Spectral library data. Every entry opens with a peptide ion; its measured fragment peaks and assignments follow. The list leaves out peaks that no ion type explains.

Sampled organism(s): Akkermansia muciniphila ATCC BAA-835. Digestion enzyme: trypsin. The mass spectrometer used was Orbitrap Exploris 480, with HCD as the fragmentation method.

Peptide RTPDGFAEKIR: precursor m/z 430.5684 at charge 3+
(874.412, 60) [b8]
(820.472, 55) [y7]
(763.453, 53) [y6]
(745.363, 143) [b7]
(717.373, 58) [a7]
(674.326, 439) [b6]
(656.322, 34) [b6-H2O]
(646.330, 176) [a6]
(616.378, 758) [y5]
(599.355, 37) [y5-NH3]
(598.375, 43) [y5-H2O]
(545.341, 554) [y4]
(527.256, 1000) [b5]
(499.267, 43) [a5]
(470.236, 331) [b4]
(424.566, 122) [p-H2O+++]
(416.298, 343) [y3]
(410.736, 94) [y7++]
(382.230, 55) [y6++]
(355.214, 48) [b3]
(308.693, 203) [y5++]
(288.204, 155) [y2]
(273.175, 28) [y4++]
(264.170, 112) [y4-H2O++]
(258.156, 100) [b2]
(235.622, 30) [b4++]
(201.088, 31) [int AE]
(200.140, 53) [y3-NH3++]
(175.119, 175) [y1]
(173.092, 33) [int AE-CO]
(120.081, 899) [imm. F]
(102.055, 86) [imm. E]
(101.108, 64) [imm. K]
How sure: fairly confident